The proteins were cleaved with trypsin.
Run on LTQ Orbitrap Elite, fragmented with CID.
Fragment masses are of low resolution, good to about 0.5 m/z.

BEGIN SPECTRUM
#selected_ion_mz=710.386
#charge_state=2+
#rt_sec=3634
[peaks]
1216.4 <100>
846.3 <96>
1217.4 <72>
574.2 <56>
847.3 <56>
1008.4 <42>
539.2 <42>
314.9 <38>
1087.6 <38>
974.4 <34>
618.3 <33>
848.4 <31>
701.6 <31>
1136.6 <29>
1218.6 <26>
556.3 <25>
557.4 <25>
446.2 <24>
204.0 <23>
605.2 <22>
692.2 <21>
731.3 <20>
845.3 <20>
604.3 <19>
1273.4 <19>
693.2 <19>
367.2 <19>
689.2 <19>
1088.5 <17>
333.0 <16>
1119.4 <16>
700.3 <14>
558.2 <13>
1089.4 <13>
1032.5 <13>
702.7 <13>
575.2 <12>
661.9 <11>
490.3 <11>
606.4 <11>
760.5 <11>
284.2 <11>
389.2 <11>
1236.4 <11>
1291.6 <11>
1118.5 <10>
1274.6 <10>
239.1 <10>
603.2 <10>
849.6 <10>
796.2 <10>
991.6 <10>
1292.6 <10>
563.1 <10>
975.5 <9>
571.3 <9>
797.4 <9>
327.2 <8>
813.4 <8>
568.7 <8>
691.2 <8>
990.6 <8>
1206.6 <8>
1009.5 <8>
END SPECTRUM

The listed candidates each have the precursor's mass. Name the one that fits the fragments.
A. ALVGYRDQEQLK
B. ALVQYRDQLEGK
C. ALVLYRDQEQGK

B
Matched b and y ion counts: 7 for A, 17 for B and 8 for C.

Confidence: 99%
Peak assignments: b10 1216.4; b7 846.3; b10 iso1 1217.4; y5 574.2; b7 iso1 847.3; y8 1008.4; b9 1087.6; b8 974.4; y10++ 618.3; p-H2O++ 701.6; y9 1136.6; y4 446.2; y2 204.0; b6 731.3; y7 845.3; b11 1273.4; y6 689.2; b9 iso1 1088.5; y3 333.0; y9-NH3 1119.4; b5 575.2; b3 284.2; y9-H2O 1118.5; b11 iso1 1274.6; b8 iso1 975.5; y9++ 568.7; y8 iso1 1009.5